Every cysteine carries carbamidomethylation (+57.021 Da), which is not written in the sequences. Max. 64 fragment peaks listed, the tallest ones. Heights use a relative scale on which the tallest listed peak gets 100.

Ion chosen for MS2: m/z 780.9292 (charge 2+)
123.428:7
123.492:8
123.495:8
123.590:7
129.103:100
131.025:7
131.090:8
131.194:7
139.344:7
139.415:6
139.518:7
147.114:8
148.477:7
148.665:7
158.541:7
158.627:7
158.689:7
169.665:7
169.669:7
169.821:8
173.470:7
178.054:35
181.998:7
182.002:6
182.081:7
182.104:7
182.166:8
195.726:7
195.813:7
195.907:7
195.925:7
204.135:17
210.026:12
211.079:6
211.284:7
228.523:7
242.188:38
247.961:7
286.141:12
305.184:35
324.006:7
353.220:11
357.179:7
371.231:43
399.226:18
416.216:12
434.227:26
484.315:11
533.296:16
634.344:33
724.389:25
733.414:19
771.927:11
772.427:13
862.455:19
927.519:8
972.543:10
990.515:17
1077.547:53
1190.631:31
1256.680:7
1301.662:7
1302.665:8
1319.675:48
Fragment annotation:
| m/z | ion |
|---|---|
| 147.114 | y1 +K |
| 204.135 | y2 +G |
| 305.184 | y3 +T |
| 434.227 | y4 +E |
| 533.296 | y5 +V |
| 634.344 | y6 +T |
| 733.414 | y7 +V |
| 862.455 | y8 +E |
| 990.515 | y9 +Q |
| 1077.547 | y10 +S |
| 1190.631 | y11 +L |
| 1319.675 | y12 +E |
| 724.389 | y13++ +K |
| 242.188 | b2 +LK |
| 371.231 | b3 +E |
| 484.315 | b4 +L |
| 927.519 | b8 |
| 1256.680 | b11 +TVE |
| 129.103 | y1-H2O |
| 416.216 | y4-H2O |
| 1301.662 | y12-H2O |
| 353.220 | b3-H2O |
| 771.927 | p-H2O++ |
| 357.179 | int(QEV) |
| 772.427 | p-H2O++ 13C |
| 1302.665 | y12-H2O 13C |
Candidate: LKELSQEVTVETGK (confident)
Mods: none; Calculated monoisotopic mass: 1559.8407 Da; Measured neutral mass: 1559.844 Da

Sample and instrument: The analysed material came from Candidatus Kuenenia stuttgartensis. Recorded for this sample: run type: fraction series; strain: CSTR1; material: cell extract; extract: size exclusion fraction F18 (0.5 mL); fraction: F18. Enzyme: trypsin. MS/MS on Orbitrap Fusion, fragmentation by HCD.